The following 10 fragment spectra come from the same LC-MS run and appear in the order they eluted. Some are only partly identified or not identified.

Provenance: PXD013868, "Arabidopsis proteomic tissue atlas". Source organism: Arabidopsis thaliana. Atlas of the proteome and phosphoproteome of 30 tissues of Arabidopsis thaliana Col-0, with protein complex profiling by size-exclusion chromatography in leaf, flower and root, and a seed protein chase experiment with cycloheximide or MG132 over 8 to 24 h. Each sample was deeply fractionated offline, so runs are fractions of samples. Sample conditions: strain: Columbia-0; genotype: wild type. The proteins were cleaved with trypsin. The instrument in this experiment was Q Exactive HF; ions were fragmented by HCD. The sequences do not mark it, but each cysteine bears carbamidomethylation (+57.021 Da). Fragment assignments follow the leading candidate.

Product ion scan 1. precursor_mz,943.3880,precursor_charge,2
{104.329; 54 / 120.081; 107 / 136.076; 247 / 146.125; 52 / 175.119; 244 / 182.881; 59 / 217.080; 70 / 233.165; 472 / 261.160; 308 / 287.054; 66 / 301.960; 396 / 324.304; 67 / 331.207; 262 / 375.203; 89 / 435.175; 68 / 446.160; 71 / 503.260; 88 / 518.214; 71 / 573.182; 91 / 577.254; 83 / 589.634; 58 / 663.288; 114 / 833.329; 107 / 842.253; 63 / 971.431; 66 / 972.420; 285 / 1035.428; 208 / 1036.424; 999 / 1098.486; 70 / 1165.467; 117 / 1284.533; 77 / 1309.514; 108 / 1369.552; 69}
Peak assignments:
| m/z | ion |
|---|---|
| 120.08 | imm F |
| 175.12 | y1 |
| 217.08 | internal SE |
| 233.17 | a2 |
| 261.16 | b2 |
| 331.21 | y3 |
| 375.20 | b3 |
| 503.26 | y5 |
| 577.25 | b5 |
| 663.29 | y6 |
| 833.33 | b8-NH3 |
| 972.42 | y9-CH4SO |
| 1036.42 | y9 |
| 1165.47 | y10 |
| 1309.51 | y12 |
Peptide: IFNSDGSEPEM(ox)CGN(deam)GVR
ID confidence: very high, 98%
Calculated monoisotopic mass: 1884.7618 Da; Precursor error: -0.2 ppm; Cleavages seen: 9 of 16; Neutral mass: 1884.761 Da

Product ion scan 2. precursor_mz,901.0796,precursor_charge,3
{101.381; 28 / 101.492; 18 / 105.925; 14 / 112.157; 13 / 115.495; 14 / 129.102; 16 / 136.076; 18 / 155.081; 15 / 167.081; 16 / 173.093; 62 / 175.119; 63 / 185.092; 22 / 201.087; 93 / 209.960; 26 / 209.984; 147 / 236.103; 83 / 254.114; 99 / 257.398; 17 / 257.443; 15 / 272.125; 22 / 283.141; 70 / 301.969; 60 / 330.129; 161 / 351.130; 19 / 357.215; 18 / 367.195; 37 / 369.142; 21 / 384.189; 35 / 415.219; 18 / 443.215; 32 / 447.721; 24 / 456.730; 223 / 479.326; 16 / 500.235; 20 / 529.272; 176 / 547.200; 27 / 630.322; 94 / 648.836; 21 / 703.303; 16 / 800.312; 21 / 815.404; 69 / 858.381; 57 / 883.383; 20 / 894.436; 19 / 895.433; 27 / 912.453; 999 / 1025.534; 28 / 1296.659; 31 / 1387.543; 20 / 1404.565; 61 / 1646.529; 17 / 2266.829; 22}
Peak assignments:
| m/z | ion |
|---|---|
| 155.08 | internal PG |
| 167.08 | internal PS-H2O |
| 173.09 | a2 |
| 175.12 | y1 |
| 185.09 | internal PS |
| 201.09 | b2 |
| 272.13 | internal DGV |
| 283.14 | internal PGQ |
| 330.13 | b3 |
| 384.19 | internal PGQT |
| 415.22 | a4 |
| 443.22 | b4 |
| 447.72 | y8-H2O(2+) |
| 456.73 | y8(2+) |
| 500.24 | b5 |
| 529.27 | y4 |
| 630.32 | y5 |
| 648.84 | y12(2+) |
| 815.40 | y7 |
| 858.38 | b9 |
| 894.44 | y8-H2O |
| 895.43 | y8-NH3 |
| 912.45 | y8 |
| 1025.53 | y9 |
| 1296.66 | y12 |
| 1387.54 | b14-NH3 |
| 1404.57 | b14 |
Peptide: AEEIGSDGVNESTDPSSLPGQTPQER isolated at M+1
ID confidence: high, 85%
Calculated monoisotopic mass: 2699.2158 Da; Cleavages seen: 12 of 25; Neutral mass: 2700.217 Da (M+1 peak)

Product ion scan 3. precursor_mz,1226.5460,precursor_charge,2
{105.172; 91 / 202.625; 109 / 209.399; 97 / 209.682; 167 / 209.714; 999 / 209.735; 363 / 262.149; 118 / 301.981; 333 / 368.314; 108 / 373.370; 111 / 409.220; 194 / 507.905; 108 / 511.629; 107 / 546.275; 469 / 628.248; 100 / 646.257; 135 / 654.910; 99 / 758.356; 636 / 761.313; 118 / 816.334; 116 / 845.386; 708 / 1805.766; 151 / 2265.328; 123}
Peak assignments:
| m/z | ion |
|---|---|
| 262.15 | y2 |
| 409.22 | y3 |
| 546.28 | y4 |
| 628.25 | b7-H2O |
| 758.36 | y6 |
| 845.39 | y7 |
Peptide: SSAAEEASQSEDLSNVSPDHFSR isolated at M+2
ID confidence: high, 85%
Calculated monoisotopic mass: 2449.0630 Da; Cleavages seen: 5 of 22; Neutral mass: 2451.077 Da (M+2 peak)

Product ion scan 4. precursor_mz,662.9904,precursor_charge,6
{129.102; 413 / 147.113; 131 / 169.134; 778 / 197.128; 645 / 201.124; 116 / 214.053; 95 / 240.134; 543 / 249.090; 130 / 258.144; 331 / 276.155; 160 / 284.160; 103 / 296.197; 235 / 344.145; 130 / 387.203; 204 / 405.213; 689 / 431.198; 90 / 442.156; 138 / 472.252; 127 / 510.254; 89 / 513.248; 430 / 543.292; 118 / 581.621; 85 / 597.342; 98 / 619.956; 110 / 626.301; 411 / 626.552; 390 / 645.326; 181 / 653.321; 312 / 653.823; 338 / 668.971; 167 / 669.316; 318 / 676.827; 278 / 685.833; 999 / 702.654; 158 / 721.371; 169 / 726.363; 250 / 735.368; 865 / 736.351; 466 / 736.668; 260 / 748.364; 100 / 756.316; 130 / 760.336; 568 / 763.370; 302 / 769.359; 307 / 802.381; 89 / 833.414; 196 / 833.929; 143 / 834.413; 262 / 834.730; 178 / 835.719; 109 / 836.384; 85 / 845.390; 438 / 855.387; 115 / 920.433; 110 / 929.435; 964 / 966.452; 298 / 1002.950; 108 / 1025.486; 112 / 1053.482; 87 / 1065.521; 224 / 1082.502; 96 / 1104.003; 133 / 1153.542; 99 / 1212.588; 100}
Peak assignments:
| m/z | ion |
|---|---|
| 129.10 | y1-H2O |
| 147.11 | y1 |
| 169.13 | internal VP-CO |
| 197.13 | internal VP |
| 201.12 | internal VT |
| 240.13 | b2-H2O |
| 249.09 | internal TM(ox) |
| 258.14 | b2 |
| 276.16 | y2 |
| 296.20 | internal VPV |
| 344.15 | internal VED |
| 387.20 | b3-H2O |
| 405.21 | b3 |
| 442.16 | internal PGGDD |
| 513.25 | y8(2+) |
| 597.34 | b5-H2O |
| 619.96 | y16(3+) |
| 645.33 | internal PVVTTM(ox) |
| 668.97 | y17(3+) |
| 676.83 | b13-H2O(2+) |
| 685.83 | b13(2+) |
| 702.65 | y18(3+) |
| 726.36 | b14-H2O(2+) |
| 735.37 | b14(2+) |
| 760.34 | y6 |
| 769.36 | y20(3+) |
| 802.38 | y21(3+) |
| 834.73 | y22(3+) |
| 836.38 | y14-H2O(2+) |
| 845.39 | y14(2+) |
| 920.43 | y16-H2O(2+) |
| 929.44 | y16(2+) |
| 1002.95 | y17(2+) |
| 1025.49 | y8 |
| 1053.48 | y18(2+) |
| 1104.00 | y19(2+) |
| 1153.54 | y20(2+) |
Peptide: EKFPLGEKPGGDDVPVVTTM(ox)PAPHSVEDHKPEEEEK isolated at M+2
ID confidence: high, 90%
Calculated monoisotopic mass: 3969.8942 Da; Cleavages seen: 15 of 35; Neutral mass: 3971.899 Da (M+2 peak)

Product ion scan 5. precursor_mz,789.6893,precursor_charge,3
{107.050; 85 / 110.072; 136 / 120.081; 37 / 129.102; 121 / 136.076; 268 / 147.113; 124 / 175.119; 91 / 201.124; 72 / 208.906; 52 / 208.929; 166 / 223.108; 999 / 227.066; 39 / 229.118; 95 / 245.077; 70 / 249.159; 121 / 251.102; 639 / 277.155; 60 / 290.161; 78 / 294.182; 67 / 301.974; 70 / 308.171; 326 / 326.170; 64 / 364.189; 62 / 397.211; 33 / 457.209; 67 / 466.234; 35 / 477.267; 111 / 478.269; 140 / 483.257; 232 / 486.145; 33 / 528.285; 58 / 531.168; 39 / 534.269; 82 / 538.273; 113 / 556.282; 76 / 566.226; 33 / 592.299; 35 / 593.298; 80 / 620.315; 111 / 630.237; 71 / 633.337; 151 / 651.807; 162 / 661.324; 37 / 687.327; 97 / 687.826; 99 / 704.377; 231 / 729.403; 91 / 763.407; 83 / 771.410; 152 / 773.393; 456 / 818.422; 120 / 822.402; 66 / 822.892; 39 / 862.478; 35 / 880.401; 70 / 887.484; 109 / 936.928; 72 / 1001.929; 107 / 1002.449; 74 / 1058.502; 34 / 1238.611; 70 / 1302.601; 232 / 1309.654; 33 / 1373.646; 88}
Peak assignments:
| m/z | ion |
|---|---|
| 120.08 | imm F |
| 129.10 | y1-H2O |
| 136.08 | imm Y |
| 147.11 | y1 |
| 223.11 | a2 |
| 251.10 | b2 |
| 277.16 | y2-NH3 |
| 294.18 | y2 |
| 364.19 | b3 |
| 528.29 | y4 |
| 651.81 | y11(2+) |
| 687.33 | y12(2+) |
| 687.83 | y12(2+) isotope |
| 822.40 | y15(2+) |
| 1001.93 | y18(2+) |
| 1058.50 | y9 |
| 1238.61 | y11-CH4SO |
| 1302.60 | y11 |
| 1373.65 | y12 |
Peptide: SYIDEDGNVAPM(ox)TDDKASFFK isolated at M+1
ID confidence: moderate, 80%
Other contenders: SYIDEDGN(deam)VAPM(ox)TDDKASFFK - very low, 5%
Neutral mass: 2366.046 Da (M+1 peak)

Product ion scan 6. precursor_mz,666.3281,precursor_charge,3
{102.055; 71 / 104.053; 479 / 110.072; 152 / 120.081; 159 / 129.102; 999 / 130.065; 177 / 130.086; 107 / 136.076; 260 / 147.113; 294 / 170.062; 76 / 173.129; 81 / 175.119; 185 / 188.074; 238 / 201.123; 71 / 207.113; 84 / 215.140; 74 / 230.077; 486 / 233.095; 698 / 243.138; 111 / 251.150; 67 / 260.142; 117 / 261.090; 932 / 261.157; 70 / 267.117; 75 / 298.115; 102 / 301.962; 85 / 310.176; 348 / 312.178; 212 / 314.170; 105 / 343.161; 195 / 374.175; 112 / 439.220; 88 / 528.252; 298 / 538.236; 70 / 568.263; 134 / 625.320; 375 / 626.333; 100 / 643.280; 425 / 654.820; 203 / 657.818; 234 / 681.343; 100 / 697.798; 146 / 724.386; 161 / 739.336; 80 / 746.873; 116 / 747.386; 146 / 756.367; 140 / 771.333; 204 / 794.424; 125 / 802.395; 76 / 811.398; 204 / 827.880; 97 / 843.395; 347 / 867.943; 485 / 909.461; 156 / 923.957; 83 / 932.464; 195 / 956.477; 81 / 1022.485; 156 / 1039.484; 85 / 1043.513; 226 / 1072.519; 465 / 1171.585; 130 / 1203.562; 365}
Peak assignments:
| m/z | ion |
|---|---|
| 102.06 | imm E |
| 104.05 | imm M |
| 110.07 | imm H |
| 173.13 | internal SL-CO |
| 175.12 | y1 |
| 201.12 | internal SL |
| 233.10 | a2 |
| 251.15 | internal LH |
| 261.09 | b2 |
| 312.18 | y2 |
| 314.17 | internal LEA |
| 374.18 | b3 |
| 528.25 | y4 |
| 643.28 | y5 |
| 654.82 | y11(2+) |
| 739.34 | y6-NH3 |
| 746.87 | y13(2+) |
| 756.37 | y6 |
| 802.40 | y14-H2O(2+) |
| 811.40 | y14(2+) |
| 843.40 | y7 |
| 867.94 | y15(2+) |
| 923.96 | y16-NH3(2+) |
| 932.46 | y16(2+) |
| 956.48 | y8 |
| 1039.48 | b9 |
| 1043.51 | y9 |
Peptide: MELEALHQSLSIDSEHR isolated at M+2
ID confidence: very high, 99%
Calculated monoisotopic mass: 1993.9527 Da; Cleavages seen: 13 of 16; Neutral mass: 1995.962 Da (M+2 peak)

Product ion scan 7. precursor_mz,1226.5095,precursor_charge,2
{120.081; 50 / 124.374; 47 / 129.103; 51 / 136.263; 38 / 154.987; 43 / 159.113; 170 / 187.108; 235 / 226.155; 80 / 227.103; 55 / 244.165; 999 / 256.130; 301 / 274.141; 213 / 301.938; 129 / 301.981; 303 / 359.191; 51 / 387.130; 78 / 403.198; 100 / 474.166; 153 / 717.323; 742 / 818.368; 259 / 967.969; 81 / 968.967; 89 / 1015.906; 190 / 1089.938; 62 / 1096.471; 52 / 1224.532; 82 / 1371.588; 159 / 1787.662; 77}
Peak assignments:
| m/z | ion |
|---|---|
| 120.08 | imm F |
| 129.10 | y1-H2O |
| 159.11 | a2 |
| 187.11 | b2 |
| 226.16 | y2-H2O |
| 227.10 | internal PE |
| 244.17 | y2 |
| 256.13 | b3-H2O |
| 274.14 | b3 |
| 359.19 | y3 |
| 403.20 | b4-H2O |
| 474.17 | internal PCTD |
| 717.32 | y6 |
| 818.37 | y7 |
| 1015.91 | y17(2+) |
| 1096.47 | y9 |
| 1224.53 | y10 |
| 1371.59 | y11 |
| 1787.66 | y15-NH3 |
Peptide: SVSFPECGSEFQDYTPCTDPK isolated at M+1
ID confidence: very high, 99%
Calculated monoisotopic mass: 2450.0042 Da; Cleavages seen: 10 of 20; Neutral mass: 2451.004 Da (M+1 peak)

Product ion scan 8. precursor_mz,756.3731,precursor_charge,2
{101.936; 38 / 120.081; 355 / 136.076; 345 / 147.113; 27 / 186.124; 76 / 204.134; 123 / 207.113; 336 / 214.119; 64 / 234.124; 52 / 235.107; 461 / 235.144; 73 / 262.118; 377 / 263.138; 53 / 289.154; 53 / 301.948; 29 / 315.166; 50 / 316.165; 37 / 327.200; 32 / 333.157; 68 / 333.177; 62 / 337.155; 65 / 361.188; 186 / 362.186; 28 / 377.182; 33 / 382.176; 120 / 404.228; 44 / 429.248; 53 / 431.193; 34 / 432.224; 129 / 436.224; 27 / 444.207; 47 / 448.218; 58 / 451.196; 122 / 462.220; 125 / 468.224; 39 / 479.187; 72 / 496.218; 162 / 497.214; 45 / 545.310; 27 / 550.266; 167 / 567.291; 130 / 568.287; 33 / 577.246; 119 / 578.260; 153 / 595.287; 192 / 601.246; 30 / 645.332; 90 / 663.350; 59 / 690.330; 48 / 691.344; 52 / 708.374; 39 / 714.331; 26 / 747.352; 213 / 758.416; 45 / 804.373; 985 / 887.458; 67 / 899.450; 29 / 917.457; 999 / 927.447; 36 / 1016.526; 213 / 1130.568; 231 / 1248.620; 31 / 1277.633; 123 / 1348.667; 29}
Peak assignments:
| m/z | ion |
|---|---|
| 120.08 | imm F |
| 136.08 | imm Y |
| 147.11 | y1 |
| 186.12 | y2-H2O |
| 204.13 | y2 |
| 207.11 | a2 |
| 214.12 | internal NV |
| 234.12 | internal FN-CO |
| 235.11 | b2 |
| 262.12 | internal FN |
| 315.17 | y3-H2O |
| 327.20 | internal NVL |
| 333.16 | internal AFN |
| 333.18 | y3 |
| 361.19 | internal FNV |
| 382.18 | b3 |
| 432.22 | internal AFNV |
| 444.21 | y4-H2O |
| 462.22 | y4 |
| 468.22 | a4 |
| 496.22 | b4 |
| 567.29 | a5 |
| 577.25 | y5 |
| 578.26 | b5-NH3 |
| 595.29 | b5 |
| 690.33 | y6 |
| 691.34 | b6-NH3 |
| 708.37 | b6 |
| 747.35 | y7 |
| 804.37 | y8 |
| 899.45 | y9-H2O |
| 917.46 | y9 |
| 1016.53 | y10 |
| 1130.57 | y11 |
| 1277.63 | y12 |
| 1348.67 | y13 |
Peptide: YAFNVLGGLDEEGK
ID confidence: very high, 99%
Calculated monoisotopic mass: 1510.7304 Da; Precursor error: +0.8 ppm; Cleavages seen: 13 of 13; Organism: Arabidopsis thaliana; Neutral mass: 1510.732 Da

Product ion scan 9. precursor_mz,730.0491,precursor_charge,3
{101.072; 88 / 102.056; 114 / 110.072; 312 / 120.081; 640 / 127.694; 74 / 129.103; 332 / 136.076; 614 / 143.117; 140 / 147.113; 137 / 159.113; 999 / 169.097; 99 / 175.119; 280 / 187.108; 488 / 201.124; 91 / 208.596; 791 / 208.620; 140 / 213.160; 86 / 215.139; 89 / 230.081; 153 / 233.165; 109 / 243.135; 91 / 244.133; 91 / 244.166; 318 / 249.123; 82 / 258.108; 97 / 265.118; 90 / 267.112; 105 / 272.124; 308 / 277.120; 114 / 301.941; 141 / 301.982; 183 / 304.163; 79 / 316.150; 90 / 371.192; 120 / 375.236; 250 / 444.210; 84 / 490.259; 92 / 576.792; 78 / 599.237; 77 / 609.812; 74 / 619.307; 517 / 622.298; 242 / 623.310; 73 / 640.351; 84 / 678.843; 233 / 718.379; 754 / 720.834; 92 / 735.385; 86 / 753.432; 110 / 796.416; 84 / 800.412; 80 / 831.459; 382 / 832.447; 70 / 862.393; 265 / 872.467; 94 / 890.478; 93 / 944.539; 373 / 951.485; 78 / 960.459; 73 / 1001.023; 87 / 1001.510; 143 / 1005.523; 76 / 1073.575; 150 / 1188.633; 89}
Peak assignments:
| m/z | ion |
|---|---|
| 101.07 | imm Q |
| 102.06 | imm E |
| 110.07 | imm H |
| 136.08 | imm Y |
| 159.11 | a2 |
| 169.10 | b2-H2O |
| 175.12 | y1 |
| 187.11 | b2 |
| 201.12 | internal VT |
| 213.16 | internal LV |
| 215.14 | internal EL-CO |
| 243.14 | internal EL |
| 258.11 | internal EQ |
| 316.15 | b3 |
| 371.19 | internal EQI |
| 375.24 | y3 |
| 444.21 | b4 |
| 490.26 | y4 |
| 609.81 | y10-H2O(2+) |
| 619.31 | y5 |
| 622.30 | b10(2+) |
| 678.84 | b11(2+) |
| 718.38 | y6 |
| 735.39 | b12(2+) |
| 796.42 | b7-H2O |
| 831.46 | y7 |
| 872.47 | y14(2+) |
| 944.54 | y8 |
| 951.49 | b8 |
| 1001.02 | y16(2+) |
| 1073.58 | y9 |
Peptide: SVEQIKEHYELLVEDVTR isolated at M+1
ID confidence: very high, 99%
Calculated monoisotopic mass: 2186.1219 Da; Cleavages seen: 12 of 17; Neutral mass: 2187.125 Da (M+1 peak)

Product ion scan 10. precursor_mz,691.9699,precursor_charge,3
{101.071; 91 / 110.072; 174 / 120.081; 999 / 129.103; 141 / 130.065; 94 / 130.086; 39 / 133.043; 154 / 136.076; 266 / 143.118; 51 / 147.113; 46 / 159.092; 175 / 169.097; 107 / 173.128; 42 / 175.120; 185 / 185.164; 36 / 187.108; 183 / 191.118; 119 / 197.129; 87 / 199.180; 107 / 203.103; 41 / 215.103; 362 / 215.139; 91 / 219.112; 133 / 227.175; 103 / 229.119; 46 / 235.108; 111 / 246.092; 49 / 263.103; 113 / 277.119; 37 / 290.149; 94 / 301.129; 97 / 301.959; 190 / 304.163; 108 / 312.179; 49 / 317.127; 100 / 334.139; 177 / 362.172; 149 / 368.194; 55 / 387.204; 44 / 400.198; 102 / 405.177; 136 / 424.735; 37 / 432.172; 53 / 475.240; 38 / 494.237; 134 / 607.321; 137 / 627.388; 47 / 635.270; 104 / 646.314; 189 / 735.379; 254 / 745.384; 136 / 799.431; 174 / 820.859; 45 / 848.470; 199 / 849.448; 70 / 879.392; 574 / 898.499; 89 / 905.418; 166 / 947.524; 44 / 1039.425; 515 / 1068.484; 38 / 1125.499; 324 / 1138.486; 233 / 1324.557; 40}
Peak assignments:
| m/z | ion |
|---|---|
| 110.07 | imm H |
| 120.08 | imm F |
| 133.04 | imm C(cam) |
| 136.08 | imm Y |
| 159.09 | imm W |
| 175.12 | y1 |
| 187.11 | a2 |
| 191.12 | internal FA-CO |
| 215.10 | b2 |
| 219.11 | internal FA |
| 235.11 | internal DF-CO |
| 246.09 | internal MN |
| 263.10 | internal DF |
| 290.15 | internal FAA |
| 301.13 | internal NW |
| 312.18 | y2 |
| 317.13 | internal AMN |
| 334.14 | internal DFA |
| 362.17 | b3 |
| 400.20 | internal NWV |
| 405.18 | internal DFAA |
| 432.17 | internal MNW |
| 475.24 | y3 |
| 635.27 | y4 |
| 820.86 | y12(2+) |
| 879.39 | y6 |
| 1039.43 | y7 |
| 1138.49 | y8 |
| 1324.56 | y9 |
Peptide: VDFAAMNWVCPFCYHR isolated at M+1
ID confidence: very high, 99%
Calculated monoisotopic mass: 2071.8855 Da; Cleavages seen: 11 of 15; Neutral mass: 2072.888 Da (M+1 peak)